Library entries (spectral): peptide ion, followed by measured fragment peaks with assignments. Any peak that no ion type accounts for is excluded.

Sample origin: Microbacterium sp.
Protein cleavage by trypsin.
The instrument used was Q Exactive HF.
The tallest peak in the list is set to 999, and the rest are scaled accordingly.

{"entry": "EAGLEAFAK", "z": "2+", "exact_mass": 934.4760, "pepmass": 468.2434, "mz": [84.045,84.081,86.097,102.055,120.081,129.102,130.087,143.118,147.112,171.112,173.092,183.076,218.150,365.217,436.256,547.285,565.295], "intensity": [41,52,999,113,148,128,40,245,165,107,49,139,126,37,64,36,149], "ion": ["imm(E-H2O)","imm(K-NH3)","imm(L/I)","a1","imm(F)","y1-H2O","y1-NH3","GL-CO internal","y1","GL internal","a2","b2-H2O","y2","y3","y4","y5-H2O","y5"]}
Match probability: 99%